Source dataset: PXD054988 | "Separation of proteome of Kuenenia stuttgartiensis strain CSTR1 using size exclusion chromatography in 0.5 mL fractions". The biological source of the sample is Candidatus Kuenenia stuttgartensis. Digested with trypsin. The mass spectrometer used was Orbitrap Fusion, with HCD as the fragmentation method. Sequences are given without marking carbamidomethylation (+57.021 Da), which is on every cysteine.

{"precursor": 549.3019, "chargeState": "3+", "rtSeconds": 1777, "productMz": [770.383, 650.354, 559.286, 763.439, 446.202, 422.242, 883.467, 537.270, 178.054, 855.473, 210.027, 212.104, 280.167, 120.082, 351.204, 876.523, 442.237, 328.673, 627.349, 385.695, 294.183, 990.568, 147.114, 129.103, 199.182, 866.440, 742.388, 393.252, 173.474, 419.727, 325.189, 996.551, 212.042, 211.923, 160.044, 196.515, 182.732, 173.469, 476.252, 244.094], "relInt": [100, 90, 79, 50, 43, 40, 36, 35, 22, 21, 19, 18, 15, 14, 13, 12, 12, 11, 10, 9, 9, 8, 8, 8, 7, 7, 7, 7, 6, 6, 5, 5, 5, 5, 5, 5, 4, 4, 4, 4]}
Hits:
1) SRSDLPNLLLDAGFK 0.99
Calculated mass: 1644.8835 Da
Mass error: +0.2 ppm
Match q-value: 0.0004
Source protein: 6-phosphogluconate dehydrogenase, decarboxylating (gnd, Q1PUZ1)
Position in protein: 383-397
Organism: Kuenenia stuttgartiensis
Residues the ladder does not order: S1-D4
Marked peaks:
- Imm-F, 120.08
- y1-H2O, 129.10
- y1, 147.11
- internal-PN, 212.10
- internal-DAG, 244.09
- y2, 294.18
- internal-LPN, 325.19
- b6(2+), 328.67
- y3, 351.20
- b7(2+), 385.70
- y4, 422.24
- b8(2+), 442.24
- b4, 446.20
- y5, 537.27
- b5, 559.29
- y6, 650.35
- a7, 742.39
- y7, 763.44
- b7, 770.38
- a8, 855.47
- b8-NH3, 866.44
- y8, 876.52
- b8, 883.47
- y9, 990.57
- b9, 996.55